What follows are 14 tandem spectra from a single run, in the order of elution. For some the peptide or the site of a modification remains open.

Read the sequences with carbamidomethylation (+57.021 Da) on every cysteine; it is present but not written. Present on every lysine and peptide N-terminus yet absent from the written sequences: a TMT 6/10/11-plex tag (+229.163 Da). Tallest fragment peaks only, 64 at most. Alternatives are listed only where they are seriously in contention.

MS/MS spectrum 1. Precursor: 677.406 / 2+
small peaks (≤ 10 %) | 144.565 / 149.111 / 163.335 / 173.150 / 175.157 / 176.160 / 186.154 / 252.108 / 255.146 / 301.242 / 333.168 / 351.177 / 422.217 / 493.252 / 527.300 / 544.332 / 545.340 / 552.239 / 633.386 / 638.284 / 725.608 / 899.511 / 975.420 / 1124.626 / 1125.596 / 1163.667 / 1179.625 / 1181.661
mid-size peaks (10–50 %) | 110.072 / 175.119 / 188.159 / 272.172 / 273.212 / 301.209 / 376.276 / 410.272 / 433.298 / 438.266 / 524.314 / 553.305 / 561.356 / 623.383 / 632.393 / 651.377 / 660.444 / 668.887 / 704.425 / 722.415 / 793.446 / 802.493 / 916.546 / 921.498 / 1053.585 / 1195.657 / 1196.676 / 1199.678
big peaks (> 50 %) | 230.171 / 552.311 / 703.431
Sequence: AHNVAAQGK
Confidence in the match: secure
Share of listed intensity explained: 71%
Cleavages seen: 8 of 8
Observed mass: 1352.797 Da
Ion assignments:
ion	m/z
Imm-H	110.07
cleaved tag	230.17
internal HN	252.11
a1	273.21
b1	301.21
internal HNV	351.18
y1	376.28
a2	410.27
internal HNVA	422.22
y2	433.30
b2	438.27
a3	524.31
y8++	527.30
y3-NH3	544.33
b3	552.31
y3	561.36
a4	623.38
y4	632.39
b4	651.38
precursor-NH3++	668.89
y5	703.43
b5	722.42
b6	793.45
y6	802.49
y7-NH3	899.51
y7	916.55
b7	921.50
y8	1053.59

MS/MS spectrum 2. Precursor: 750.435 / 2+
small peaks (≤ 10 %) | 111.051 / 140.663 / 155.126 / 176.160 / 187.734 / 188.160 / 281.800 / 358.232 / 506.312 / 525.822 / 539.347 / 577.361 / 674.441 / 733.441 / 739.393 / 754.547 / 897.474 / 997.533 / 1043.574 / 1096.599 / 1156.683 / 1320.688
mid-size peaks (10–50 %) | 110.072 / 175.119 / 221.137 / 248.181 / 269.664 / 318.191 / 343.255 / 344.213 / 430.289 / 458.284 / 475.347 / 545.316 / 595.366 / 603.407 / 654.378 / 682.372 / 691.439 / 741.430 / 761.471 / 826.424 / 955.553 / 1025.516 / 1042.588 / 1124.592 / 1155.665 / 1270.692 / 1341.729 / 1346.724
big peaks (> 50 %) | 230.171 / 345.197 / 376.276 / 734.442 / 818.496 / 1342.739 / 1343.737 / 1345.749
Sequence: DLSHGSAQVK
Confidence in the match: secure
Share of listed intensity explained: 52%
Cleavages seen: 9 of 9
Observed mass: 1498.855 Da
Ion assignments:
ion	m/z
Imm-H	110.07
cleaved tag	230.17
b1	345.20
y1	376.28
a2	430.29
b2	458.28
y2	475.35
b3	545.32
y3	603.41
a4	654.38
y4	674.44
b4	682.37
b5	739.39
precursor-H2O++	741.43
y5	761.47
y6	818.50
b6	826.42
b7	897.47
y7	955.55
a8	997.53
b8	1025.52
y8	1042.59
a9	1096.60
b9	1124.59
y9	1155.67

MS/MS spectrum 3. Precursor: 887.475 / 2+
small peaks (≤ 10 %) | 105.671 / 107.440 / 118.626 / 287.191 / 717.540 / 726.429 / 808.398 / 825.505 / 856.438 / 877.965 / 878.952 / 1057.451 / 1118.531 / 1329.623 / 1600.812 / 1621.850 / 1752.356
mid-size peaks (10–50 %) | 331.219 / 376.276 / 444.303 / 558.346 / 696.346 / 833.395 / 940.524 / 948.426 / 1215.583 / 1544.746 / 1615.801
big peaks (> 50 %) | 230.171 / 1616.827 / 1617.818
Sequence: TINPAVDHCCK as its M+1 isotope
Confidence in the match: probable
Share of listed intensity explained: 57%
Cleavages seen: 8 of 10
Observed mass: 1772.935 Da (M+1 peak)
Ion assignments:
ion	m/z
cleaved tag	230.17
b1	331.22
y1	376.28
b2	444.30
b3	558.35
b5	726.43
b6	825.51
y4	833.40
precursor-H2O++	877.97
b7	940.52
y5	948.43
y7	1118.53
y8	1215.58
y9	1329.62

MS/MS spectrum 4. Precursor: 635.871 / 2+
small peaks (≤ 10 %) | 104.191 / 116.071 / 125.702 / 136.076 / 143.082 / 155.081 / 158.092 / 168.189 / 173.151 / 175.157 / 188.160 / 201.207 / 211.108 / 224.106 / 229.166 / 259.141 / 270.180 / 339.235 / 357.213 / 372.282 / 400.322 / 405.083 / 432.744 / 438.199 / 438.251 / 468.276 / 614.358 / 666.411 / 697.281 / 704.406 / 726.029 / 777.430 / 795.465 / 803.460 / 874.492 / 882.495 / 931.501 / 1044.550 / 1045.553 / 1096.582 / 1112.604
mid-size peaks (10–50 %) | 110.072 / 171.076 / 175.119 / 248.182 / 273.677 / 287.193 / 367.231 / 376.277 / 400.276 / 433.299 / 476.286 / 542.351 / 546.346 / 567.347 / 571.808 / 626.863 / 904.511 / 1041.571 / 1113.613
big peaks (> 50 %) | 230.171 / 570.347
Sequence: HTVVESLTR
Confidence in the match: secure
Share of listed intensity explained: 33%
Cleavages seen: 7 of 8
Observed mass: 1269.727 Da
Ion assignments:
ion	m/z
Imm-H	110.07
y1-NH3	158.09
y1	175.12
cleaved tag	230.17
y2-NH3	259.14
a1	339.24
b1	367.23
b6-H2O++	432.74
b2	468.28
y4	476.29
b3	567.35
precursor-H2O++	626.86
b4	666.41
y6	704.41
b5	795.47
y7	803.46
b6	882.50
y8	904.51

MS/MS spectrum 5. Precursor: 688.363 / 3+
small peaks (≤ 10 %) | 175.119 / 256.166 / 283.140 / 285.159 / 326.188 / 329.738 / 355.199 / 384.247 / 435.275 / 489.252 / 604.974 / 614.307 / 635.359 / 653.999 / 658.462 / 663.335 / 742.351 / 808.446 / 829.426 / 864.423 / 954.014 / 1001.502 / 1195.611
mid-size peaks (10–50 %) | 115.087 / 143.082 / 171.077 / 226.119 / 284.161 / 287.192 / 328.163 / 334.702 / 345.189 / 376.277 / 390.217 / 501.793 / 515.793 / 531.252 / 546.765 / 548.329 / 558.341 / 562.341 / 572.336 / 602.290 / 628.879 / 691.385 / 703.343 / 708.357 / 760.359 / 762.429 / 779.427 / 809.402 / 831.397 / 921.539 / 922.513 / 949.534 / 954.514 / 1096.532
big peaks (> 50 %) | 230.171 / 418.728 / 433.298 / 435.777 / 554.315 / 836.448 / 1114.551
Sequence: GPP(+15.99)GPQGLP(+15.99)GLAGTAGEP(+15.99)GR
Confidence in the match: favoured
Observed mass: 2062.067 Da
Ion assignments:
ion	m/z
y1	175.12
cleaved tag	230.17
internal GPQ	283.14
internal GLP(+15.99)	284.16
b1	287.19
y3-NH3	328.16
y3	345.19
internal P(+15.99)GLA	355.20
b2	384.25
y5	531.25
b4	554.32
y6	602.29
y7	703.34
y8-H2O	742.35
y8	760.36
b6	779.43
y9	831.40
b7	836.45
a8	921.54
b8	949.53
y11	1001.50
y12-H2O	1096.53
y12	1114.55

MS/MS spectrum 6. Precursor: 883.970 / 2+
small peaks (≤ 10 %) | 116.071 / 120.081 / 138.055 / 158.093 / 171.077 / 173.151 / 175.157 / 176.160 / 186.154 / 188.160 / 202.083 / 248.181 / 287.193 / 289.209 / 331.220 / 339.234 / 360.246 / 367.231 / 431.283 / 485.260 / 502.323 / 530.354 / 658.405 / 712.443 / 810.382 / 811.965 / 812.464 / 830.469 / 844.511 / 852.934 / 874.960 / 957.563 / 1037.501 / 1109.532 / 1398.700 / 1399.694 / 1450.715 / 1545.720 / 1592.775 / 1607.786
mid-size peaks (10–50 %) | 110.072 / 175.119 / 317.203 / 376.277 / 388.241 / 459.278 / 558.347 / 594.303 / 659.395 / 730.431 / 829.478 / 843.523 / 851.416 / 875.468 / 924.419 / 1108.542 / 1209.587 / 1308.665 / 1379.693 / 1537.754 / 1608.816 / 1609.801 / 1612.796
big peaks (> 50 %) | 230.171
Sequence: SAAVTALNSESNFAR
Confidence in the match: secure
Share of listed intensity explained: 60%
Cleavages seen: 10 of 14
Observed mass: 1765.925 Da
Ion assignments:
ion	m/z
Imm-F	120.08
y1-NH3	158.09
y1	175.12
internal NS	202.08
cleaved tag	230.17
a1	289.21
b1	317.20
a2	360.25
b2	388.24
a3	431.28
b3	459.28
a4	530.35
b4	558.35
y5	594.30
b5	659.40
b6	730.43
y7	810.38
b7	843.52
precursor-H2O++	874.96
precursor-H2O++ isotope	875.47
y8	924.42
b8	957.56
y9	1037.50
y10	1108.54
y11	1209.59
y12	1308.67
y13	1379.69

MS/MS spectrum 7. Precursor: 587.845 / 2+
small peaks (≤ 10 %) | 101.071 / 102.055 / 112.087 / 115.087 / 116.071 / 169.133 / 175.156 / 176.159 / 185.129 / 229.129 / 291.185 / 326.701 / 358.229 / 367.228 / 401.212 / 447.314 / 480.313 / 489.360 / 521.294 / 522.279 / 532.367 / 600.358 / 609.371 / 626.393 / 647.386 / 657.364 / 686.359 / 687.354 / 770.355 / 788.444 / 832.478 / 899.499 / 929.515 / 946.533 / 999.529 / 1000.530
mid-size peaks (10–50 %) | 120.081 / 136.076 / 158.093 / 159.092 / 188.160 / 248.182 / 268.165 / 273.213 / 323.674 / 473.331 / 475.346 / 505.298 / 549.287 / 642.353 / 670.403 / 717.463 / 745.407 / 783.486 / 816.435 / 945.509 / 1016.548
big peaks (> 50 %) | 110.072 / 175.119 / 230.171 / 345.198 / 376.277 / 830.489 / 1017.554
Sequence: N(+0.98)GFPVALAR
Confidence in the match: secure
Share of listed intensity explained: 43%
Cleavages seen: 6 of 8
Observed mass: 1173.675 Da
Ion assignments:
ion	m/z
Imm-R-NH3	112.09
Imm-F	120.08
y1-NH3	158.09
y1	175.12
y2-NH3	229.13
cleaved tag	230.17
internal PVA	268.17
b1	345.20
a3	521.29
b3	549.29
y6-NH3	609.37
y6	626.39
b5	745.41
a6	788.44
b6	816.44
y8	830.49
b7	929.52

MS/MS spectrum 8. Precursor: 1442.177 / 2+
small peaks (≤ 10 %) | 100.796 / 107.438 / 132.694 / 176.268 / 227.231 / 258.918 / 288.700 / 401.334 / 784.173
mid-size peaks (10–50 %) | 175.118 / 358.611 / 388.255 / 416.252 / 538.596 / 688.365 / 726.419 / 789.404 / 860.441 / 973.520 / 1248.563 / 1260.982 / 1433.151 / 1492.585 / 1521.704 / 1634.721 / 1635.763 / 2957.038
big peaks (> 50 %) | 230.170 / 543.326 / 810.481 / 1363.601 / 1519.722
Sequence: WSGQTAICDN(+0.98)GAGYCSNPGIPIGTR as its M+1 isotope
Confidence in the match: probable
Share of listed intensity explained: 67%
Cleavages seen: 9 of 24
Observed mass: 2882.339 Da (M+1 peak)
Ion assignments:
ion	m/z
y1	175.12
cleaved tag	230.17
a1	388.26
b1	416.25
y5	543.33
b4	688.37
b5	789.40
y8	810.48
b6	860.44
b7	973.52
b10	1363.60
precursor-NH3++	1433.15
y15	1519.72

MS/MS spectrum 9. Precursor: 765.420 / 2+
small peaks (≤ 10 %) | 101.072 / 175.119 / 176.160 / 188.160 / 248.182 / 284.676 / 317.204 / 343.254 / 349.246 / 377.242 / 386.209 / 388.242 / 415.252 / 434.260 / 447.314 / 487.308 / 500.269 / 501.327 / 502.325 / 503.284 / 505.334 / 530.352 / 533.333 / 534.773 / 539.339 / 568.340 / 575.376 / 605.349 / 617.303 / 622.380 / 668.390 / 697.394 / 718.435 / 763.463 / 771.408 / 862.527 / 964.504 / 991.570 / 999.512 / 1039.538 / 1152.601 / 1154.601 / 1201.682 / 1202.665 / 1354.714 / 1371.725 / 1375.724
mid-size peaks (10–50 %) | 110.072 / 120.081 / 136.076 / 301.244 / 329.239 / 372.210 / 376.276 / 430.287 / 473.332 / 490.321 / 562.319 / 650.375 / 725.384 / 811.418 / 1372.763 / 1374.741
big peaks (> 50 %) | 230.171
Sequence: FGVYDIDNK as its M+1 isotope
Confidence in the match: probable
Share of listed intensity explained: 41%
Cleavages seen: 7 of 8
Observed mass: 1528.825 Da (M+1 peak)
Ion assignments:
ion	m/z
Imm-F	120.08
Imm-Y	136.08
cleaved tag	230.17
a1	349.25
y1	376.28
b1	377.24
b2	434.26
y2	490.32
a3	505.33
b3	533.33
y3	605.35
y4	718.44
b5	811.42
b7	1039.54
y8	1152.60

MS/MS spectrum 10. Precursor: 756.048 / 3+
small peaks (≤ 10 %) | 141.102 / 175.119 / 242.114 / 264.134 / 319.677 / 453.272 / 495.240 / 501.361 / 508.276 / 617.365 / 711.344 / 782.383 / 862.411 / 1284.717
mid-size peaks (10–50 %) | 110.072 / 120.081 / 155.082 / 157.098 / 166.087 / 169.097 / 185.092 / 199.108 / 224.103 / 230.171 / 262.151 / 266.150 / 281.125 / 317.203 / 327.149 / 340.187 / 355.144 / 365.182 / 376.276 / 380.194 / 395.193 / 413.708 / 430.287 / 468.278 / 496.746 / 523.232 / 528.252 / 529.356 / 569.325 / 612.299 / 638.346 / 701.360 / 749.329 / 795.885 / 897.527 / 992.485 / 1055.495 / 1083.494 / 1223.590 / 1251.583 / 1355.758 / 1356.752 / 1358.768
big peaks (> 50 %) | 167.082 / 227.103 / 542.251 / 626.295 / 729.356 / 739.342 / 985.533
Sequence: THTCPPCPAPELLGGPSVF
Confidence in the match: secure
Share of listed intensity explained: 55%
Cleavages seen: 9 of 18
Observed mass: 2265.122 Da
Ion assignments:
ion	m/z
Imm-H	110.07
Imm-F	120.08
y1	166.09
internal GPS-H2O	224.10
cleaved tag	230.17
internal GPS	242.11
internal PAP	266.15
internal PEL	340.19
internal CPP	355.14
b4++	365.18
internal PAPE	395.19
b5++	413.71
internal PELL	453.27
b2	468.28
internal PAPEL	508.28
internal PPCPA	523.23
b7++	542.25
b3	569.33
b9++	626.30
a4	701.36
b4-H2O	711.34
b4	729.36
b11++	739.34
b12++	795.89
b17-H2O++	992.49
a7	1055.50
b7	1083.49
a9	1223.59
b9	1251.58

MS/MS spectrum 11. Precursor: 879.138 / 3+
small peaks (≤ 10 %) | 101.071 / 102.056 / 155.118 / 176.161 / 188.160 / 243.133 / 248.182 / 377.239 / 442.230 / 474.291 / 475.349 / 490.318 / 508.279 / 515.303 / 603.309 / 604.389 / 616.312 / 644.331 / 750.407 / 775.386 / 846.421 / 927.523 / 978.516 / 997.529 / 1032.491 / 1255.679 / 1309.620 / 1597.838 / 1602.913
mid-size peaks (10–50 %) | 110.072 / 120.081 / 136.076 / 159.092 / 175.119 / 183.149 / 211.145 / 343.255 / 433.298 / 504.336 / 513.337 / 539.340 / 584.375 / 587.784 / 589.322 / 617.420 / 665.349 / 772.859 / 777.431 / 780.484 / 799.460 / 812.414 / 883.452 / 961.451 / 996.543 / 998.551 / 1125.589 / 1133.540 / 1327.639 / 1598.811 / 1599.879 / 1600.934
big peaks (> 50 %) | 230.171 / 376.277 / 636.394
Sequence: YGQSFALESDPIVAQYPYK as its M+1 isotope
Confidence in the match: secure
Share of listed intensity explained: 48%
Cleavages seen: 12 of 18
Observed mass: 2634.392 Da (M+1 peak)
Ion assignments:
ion	m/z
Imm-Q	101.07
Imm-E	102.06
Imm-F	120.08
Imm-Y	136.08
cleaved tag	230.17
y1	376.28
y2	539.34
y3	636.39
b4	665.35
y4	799.46
b5	812.41
b6	883.45
y5	927.52
b7-H2O	978.52
b7	996.54
y6	998.55
b8	1125.59
b10-H2O	1309.62
b10	1327.64

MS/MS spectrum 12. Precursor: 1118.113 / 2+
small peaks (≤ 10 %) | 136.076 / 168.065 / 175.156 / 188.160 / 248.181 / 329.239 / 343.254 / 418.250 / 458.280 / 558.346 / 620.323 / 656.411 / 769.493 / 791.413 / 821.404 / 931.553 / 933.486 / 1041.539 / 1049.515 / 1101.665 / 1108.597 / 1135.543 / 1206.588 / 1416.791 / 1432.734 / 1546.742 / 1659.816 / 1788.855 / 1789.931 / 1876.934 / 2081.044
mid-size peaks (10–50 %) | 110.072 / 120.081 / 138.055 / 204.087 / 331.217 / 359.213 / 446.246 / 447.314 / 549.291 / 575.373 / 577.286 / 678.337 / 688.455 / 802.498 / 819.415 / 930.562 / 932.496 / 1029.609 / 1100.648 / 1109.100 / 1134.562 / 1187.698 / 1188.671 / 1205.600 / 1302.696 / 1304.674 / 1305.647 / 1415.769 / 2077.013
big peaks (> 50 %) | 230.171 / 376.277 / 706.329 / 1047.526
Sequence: ESMELLDSAVQNLQAK as its M+1 isotope
Confidence in the match: secure
Share of listed intensity explained: 72%
Cleavages seen: 15 of 15
Observed mass: 2234.211 Da (M+1 peak)
Ion assignments:
ion	m/z
cleaved tag	230.17
a1	331.22
b1	359.21
y1	376.28
a2	418.25
b2	446.25
y2	447.31
a3	549.29
y3-NH3	558.35
y3	575.37
b3	577.29
a4	678.34
y4	688.46
b4	706.33
a5	791.41
y5	802.50
b5	819.42
y6	930.56
b6	932.50
b7	1047.53
precursor-H2O++	1108.60
precursor-NH3++	1109.10
b8	1134.56
y9	1187.70
b9	1205.60
b10	1304.67
b11	1432.73

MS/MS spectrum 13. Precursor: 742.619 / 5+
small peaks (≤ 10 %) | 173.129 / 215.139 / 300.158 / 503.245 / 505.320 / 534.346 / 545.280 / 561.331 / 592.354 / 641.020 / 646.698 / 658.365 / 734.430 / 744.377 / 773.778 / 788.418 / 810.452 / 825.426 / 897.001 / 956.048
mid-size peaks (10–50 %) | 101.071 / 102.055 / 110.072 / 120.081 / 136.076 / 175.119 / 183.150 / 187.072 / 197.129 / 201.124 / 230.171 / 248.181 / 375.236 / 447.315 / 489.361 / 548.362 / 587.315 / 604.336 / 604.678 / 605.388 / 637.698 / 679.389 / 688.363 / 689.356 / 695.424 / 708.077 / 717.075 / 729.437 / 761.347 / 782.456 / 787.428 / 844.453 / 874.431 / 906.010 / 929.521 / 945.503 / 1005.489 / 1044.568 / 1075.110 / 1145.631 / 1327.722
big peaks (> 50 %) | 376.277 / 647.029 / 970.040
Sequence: KEEPPRPEFLEQPLLGELTVTGVTPDSLR as its M+3 isotope
Confidence in the match: secure
Share of listed intensity explained: 52%
Cleavages seen: 13 of 28
Observed mass: 3708.059 Da (M+3 peak)
Ion assignments:
ion	m/z
Imm-Q	101.07
Imm-E	102.06
Imm-F	120.08
internal TV-CO	173.13
y1	175.12
internal GE	187.07
internal LT-H2O	197.13
internal TV	201.12
internal LT	215.14
cleaved tag	230.17
internal LGE	300.16
y3	375.24
b10+++	561.33
y5	587.32
b12+++	647.03
y6	688.36
b14+++	717.08
b16+++	773.78
y7	787.43
y8	844.45
b11-H2O++	897.00
b11++	906.01
y9	945.50
b12++	970.04
y10	1044.57
b14++	1075.11

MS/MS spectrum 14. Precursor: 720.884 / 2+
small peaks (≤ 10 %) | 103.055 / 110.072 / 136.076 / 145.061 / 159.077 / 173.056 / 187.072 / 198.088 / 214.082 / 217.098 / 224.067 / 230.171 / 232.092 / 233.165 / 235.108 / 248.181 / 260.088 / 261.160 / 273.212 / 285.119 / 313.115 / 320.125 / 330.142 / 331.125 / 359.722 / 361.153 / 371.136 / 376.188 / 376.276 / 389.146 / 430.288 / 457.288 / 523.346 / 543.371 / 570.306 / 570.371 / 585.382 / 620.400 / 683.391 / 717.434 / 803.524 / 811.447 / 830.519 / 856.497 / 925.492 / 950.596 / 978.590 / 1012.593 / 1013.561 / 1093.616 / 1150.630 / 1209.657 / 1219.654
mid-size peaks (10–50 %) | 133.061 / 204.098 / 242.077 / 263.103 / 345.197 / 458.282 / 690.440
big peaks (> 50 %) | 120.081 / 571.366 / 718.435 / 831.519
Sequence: DILFLFDGSAN
Confidence in the match: secure
Share of listed intensity explained: 87%
Cleavages seen: 10 of 10
Observed mass: 1439.753 Da
Ion assignments:
ion	m/z
Imm-F	120.08
y1	133.06
internal GS	145.06
internal SA	159.08
internal DG	173.06
y2-NH3	187.07
y2	204.10
cleaved tag	230.17
internal LF-CO	233.17
internal FD-CO	235.11
internal DGS-H2O	242.08
internal DGS	260.09
internal LF	261.16
internal FD	263.10
internal FDG	320.13
y4-H2O	330.14
y4-NH3	331.13
b1	345.20
internal LFD	376.19
a2	430.29
b2	458.28
a3	543.37
b3	571.37
a4	690.44
b4	718.44
a5	803.52
b5	831.52
a6	950.60
b6	978.59
b7	1093.62
b8	1150.63
b9-H2O	1219.65

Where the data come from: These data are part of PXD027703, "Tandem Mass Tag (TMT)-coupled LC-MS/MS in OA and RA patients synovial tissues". The sample was taken from Homo sapiens. The sample: run type: fraction series; material: synovial tissue; mixed groups: rheumatoid arthritis pools and osteoarthritis pools; extract: high pH reversed-phase peptide fraction. The protein sample was treated with trypsin for digestion. Acquisition details: instrument Q Exactive, fragmentation HCD.